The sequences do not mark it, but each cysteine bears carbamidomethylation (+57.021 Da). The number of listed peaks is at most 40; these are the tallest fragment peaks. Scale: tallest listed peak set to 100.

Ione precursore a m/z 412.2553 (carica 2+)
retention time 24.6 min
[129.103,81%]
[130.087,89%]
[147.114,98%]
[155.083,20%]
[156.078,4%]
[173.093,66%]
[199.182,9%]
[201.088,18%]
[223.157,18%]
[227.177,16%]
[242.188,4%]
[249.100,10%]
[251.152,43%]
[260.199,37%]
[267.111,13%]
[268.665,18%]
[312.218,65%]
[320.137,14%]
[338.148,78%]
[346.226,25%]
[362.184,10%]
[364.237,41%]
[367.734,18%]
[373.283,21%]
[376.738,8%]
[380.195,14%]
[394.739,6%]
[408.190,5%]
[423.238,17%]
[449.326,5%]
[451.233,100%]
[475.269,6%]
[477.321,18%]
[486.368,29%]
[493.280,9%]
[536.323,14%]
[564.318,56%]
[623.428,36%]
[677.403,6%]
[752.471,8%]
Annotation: {"129.103": "y1-18", "130.087": "y1-17", "147.114": "y1", "173.093": "a2", "199.182": "int(LI-28)", "201.088": "b2", "223.157": "int(HL-28)", "227.177": "int(LI)", "242.188": "y2-18", "249.100": "int(EH-18)", "251.152": "int(HL)", "260.199": "y2", "267.111": "int(EH)", "312.218": "y5^2", "320.137": "b3-18", "338.148": "b3", "362.184": "int(EHL-18)", "364.237": "int(HLI)", "367.734": "y6-18^2", "373.283": "y3", "376.738": "y6^2", "380.195": "int(EHL)", "423.238": "a4", "451.233": "b4", "477.321": "int(HLII)", "486.368": "y4", "493.280": "int(EHLI)", "536.323": "a5", "564.318": "b5", "623.428": "y5", "677.403": "b6", "752.471": "y6"}
Putative IDs:
1. AEHLIIK	firm
PTMs: none | Formula: C38H66N10O10 | Matched intensity: 92% | Measured neutral mass: 822.496 Da

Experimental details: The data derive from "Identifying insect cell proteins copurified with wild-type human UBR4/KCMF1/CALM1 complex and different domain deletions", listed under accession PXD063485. Sample origin: Trichoplusia ni. The sample: strain: High Five cells; material: purified recombinant human UBR4/KCMF1/CALM1 complex with copurified insect proteins; extract: HisTrap affinity and size-exclusion purification. Peptides were produced with trypsin as the protease. Setup: Orbitrap Exploris 480, HCD.